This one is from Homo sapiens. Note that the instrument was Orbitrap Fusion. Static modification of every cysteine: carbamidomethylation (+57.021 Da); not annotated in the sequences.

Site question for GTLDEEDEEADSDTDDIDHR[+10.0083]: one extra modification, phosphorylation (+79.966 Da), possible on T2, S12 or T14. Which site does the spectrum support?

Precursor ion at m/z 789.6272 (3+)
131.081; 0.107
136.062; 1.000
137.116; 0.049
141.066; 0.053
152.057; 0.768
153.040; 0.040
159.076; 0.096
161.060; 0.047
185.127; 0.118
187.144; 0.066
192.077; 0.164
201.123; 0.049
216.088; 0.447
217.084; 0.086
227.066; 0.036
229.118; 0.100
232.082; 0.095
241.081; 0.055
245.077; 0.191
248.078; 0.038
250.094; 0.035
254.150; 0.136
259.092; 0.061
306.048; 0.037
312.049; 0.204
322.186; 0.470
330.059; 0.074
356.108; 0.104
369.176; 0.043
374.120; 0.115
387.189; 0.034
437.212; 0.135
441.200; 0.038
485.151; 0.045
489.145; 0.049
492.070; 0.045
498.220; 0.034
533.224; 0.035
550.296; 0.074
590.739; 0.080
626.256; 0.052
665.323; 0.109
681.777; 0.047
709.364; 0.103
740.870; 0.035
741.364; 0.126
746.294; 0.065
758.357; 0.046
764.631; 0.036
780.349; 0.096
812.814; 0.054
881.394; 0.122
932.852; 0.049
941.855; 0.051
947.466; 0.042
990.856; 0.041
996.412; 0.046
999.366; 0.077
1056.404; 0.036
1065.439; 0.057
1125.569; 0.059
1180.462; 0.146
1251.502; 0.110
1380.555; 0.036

The modification is located at S12, i.e. GTLDEEDEEADS[+79.9663]DTDDIDHR[+10.0083]. Checked against y7^2+ at 441.200 and y7 at 881.394: S12 fits, no fit for T14. Putting the modification on S12 matches b2 at 159.076 and b4 at 387.189; putting it on T2 does not.

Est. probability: 0.99
Ions assigned: a2 131.081; b2-H2O 141.066; b2 159.076; y1 185.127; b3-H2O 254.150; y2 322.186; internal DEE-H2O 356.108; b4-H2O 369.176; internal DEE 374.120; b4 387.189; y3 437.212; y7^2+ 441.200; internal DEED 489.145; b5-H2O 498.220; y9-H3PO4^2+ 533.224; y4 550.296; y10-H3PO4^2+ 590.739; y11-H3PO4^2+ 626.256; y5 665.323; y6 780.349; y14-H3PO4^2+ 812.814; y7 881.394; y16-H3PO4^2+ 941.855; y17-H3PO4^2+ 999.366; y9-H3PO4 1065.439; y10-H3PO4 1180.462; y11-H3PO4 1251.502; y12-H3PO4 1380.555